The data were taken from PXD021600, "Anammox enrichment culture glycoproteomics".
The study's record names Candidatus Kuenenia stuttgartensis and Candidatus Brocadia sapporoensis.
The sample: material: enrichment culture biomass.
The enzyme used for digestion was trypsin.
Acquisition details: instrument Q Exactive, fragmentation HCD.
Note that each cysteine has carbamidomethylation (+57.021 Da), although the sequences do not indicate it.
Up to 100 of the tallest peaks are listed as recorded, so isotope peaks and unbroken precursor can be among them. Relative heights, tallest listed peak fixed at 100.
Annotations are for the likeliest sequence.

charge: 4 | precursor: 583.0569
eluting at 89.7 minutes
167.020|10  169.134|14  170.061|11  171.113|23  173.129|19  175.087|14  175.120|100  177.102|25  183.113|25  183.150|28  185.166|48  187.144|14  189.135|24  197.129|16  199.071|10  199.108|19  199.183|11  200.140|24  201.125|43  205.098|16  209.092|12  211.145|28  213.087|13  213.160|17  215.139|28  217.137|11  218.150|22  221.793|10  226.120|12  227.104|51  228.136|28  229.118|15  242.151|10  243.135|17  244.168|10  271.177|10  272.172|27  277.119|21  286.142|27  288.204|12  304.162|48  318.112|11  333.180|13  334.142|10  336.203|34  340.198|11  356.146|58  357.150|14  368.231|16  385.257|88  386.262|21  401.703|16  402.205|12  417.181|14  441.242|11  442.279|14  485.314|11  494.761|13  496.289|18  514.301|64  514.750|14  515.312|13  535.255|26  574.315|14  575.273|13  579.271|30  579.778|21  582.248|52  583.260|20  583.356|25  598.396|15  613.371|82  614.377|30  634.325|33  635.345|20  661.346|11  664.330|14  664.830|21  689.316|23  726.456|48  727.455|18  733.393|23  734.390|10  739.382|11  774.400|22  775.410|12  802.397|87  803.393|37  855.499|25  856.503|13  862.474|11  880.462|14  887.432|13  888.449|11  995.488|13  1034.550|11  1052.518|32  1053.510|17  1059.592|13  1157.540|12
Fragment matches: 175.120 -> y1+; 288.204 -> y2+; 385.257 -> y3+; 514.301 -> y4+; 613.371 -> y5+; 726.456 -> y6+; 855.499 -> y7+; 1059.592 -> y9+; 575.273 -> b5+; 689.316 -> b7+; 802.397 -> b8+; 401.703 -> b8++; 514.750 -> b10++; 1157.540 -> b11+; 579.271 -> b11++; 664.330 -> b13++; 535.255 -> b15+++; 271.177 -> y2-NH3+; 368.231 -> y3-NH3+; 496.289 -> y4-H2O+; 774.400 -> a8+; 228.136 -> int(GGL); 334.142 -> int(GFE); 356.146 -> int(PEE); 357.150 -> int(PEE) isotope; 386.262 -> y3+ isotope; 402.205 -> b8++ isotope; 579.778 -> b11++ isotope; 614.377 -> y5+ isotope; 664.830 -> b13++ isotope; 727.455 -> y6+ isotope; 775.410 -> a8+ isotope; 856.503 -> y7+ isotope
Hits:
  SHHNVGGLPEELGFELVEPLR, 0.99
Molecular formula: C104H161N29O32; Calculated monoisotopic mass: 2328.1862 Da; Backbone bonds with an ion: 14 of 20